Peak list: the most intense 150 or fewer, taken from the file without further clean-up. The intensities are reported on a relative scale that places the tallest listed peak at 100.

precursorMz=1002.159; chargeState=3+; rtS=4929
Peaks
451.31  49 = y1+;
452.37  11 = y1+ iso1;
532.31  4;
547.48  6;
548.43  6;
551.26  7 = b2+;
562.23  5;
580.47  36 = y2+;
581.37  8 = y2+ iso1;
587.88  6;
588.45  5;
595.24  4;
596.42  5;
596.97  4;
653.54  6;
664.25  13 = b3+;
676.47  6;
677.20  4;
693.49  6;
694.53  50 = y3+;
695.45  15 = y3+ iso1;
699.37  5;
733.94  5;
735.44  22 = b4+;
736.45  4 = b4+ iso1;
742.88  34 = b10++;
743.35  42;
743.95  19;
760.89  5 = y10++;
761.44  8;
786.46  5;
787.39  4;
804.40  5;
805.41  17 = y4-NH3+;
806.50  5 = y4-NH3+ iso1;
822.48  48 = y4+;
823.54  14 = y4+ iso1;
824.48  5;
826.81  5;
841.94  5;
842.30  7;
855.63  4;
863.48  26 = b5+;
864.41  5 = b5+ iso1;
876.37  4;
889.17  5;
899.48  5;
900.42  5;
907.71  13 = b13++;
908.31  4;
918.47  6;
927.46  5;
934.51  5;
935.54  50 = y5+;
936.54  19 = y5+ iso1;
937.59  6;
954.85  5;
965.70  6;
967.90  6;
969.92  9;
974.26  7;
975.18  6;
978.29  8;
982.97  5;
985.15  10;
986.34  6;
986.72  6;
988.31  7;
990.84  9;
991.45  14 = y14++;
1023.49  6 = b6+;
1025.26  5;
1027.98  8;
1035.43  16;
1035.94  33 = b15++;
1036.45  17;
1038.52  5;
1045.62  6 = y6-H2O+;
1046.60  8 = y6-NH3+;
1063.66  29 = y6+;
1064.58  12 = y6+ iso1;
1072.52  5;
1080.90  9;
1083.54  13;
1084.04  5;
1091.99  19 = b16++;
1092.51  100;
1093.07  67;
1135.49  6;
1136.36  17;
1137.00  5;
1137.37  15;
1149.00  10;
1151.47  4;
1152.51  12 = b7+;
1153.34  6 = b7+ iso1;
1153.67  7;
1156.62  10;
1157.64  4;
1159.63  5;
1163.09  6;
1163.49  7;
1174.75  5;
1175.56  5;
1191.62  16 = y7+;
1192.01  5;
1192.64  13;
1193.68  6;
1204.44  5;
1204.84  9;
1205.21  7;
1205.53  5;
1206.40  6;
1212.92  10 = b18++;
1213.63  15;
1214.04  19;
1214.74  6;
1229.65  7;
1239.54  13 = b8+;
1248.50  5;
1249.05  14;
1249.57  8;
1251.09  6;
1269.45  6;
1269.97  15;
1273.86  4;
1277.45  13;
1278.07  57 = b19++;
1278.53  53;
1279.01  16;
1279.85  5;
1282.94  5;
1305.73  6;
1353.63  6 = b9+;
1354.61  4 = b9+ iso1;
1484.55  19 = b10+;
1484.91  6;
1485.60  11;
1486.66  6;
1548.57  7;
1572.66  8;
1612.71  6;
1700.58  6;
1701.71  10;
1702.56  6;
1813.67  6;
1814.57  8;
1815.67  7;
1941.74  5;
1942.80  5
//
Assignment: (+304.21)-DMLAQC(+57.02)ESNMSELQQLQNEK(+304.21) [very high, 99%]
Modifications: a TMTpro tag on the N-terminus, carbamidomethylation on C6 and a TMTpro tag on K20 | Chemical formula: C111[13C]14H208N30[15N]4O44S3 | Theoretical neutral mass: 3003.4597 Da | Intensity explained: 41% | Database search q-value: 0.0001 | Observed mass: 3003.455 Da

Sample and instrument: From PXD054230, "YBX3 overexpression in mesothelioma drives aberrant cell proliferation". The sample originates from Homo sapiens. Sample details: material: cultured cells; mixed conditions: mesothelioma patient-derived cell lines 7T, 8T, 13T and healthy primary control cells. The protease used was trypsin. The instrument was Orbitrap Fusion Lumos, and the fragmentation method was CID. Fragment masses are of low resolution, good to about 0.5 m/z.